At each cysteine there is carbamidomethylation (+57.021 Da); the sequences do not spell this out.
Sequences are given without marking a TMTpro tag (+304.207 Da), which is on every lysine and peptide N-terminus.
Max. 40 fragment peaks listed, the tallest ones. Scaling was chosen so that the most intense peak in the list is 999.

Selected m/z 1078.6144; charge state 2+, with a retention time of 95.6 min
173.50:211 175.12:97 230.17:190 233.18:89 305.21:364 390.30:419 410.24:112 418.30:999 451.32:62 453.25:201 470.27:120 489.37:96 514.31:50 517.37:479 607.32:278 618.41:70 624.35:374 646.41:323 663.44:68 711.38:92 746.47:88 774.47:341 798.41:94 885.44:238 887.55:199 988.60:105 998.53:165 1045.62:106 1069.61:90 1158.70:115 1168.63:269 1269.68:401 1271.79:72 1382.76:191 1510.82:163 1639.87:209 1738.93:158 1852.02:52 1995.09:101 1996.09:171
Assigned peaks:
175.12: y1
305.21: whole tag
390.30: a1
418.30: b1
453.25: y4-NH3
470.27: y4
489.37: a2
517.37: b2
607.32: y6-NH3
618.41: a3
624.35: y6
646.41: b3
711.38: y7
746.47: a4
774.47: b4
798.41: y8
885.44: y9
887.55: b5
988.60: b6
998.53: y10
1045.62: b7
1069.61: prec-H2O++
1158.70: b8
1168.63: y12
1269.68: y13
1271.79: b9
1382.76: y14
1510.82: y15
1639.87: y16
1738.93: y17
Best hit: LVEQLTGLISSSPGPPTR (0.99)
Mods: only the fixed ones | Chemical formula: C89[13C]7H163N23[15N]2O30 | Calculated monoisotopic mass: 2155.2173 Da | Backbone bonds with an ion: 14 of 17 | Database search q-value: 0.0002 | Stretches of unproven order: P13-G14, P15-T17

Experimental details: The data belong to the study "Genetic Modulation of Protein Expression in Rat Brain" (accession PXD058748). The sample was prepared from Rattus norvegicus. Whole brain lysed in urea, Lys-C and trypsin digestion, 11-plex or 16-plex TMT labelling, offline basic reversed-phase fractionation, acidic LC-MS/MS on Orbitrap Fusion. Recorded for this sample: material: whole brain. Digestion was done with trypsin. The spectra come from Orbitrap Fusion, and fragmentation was by HCD.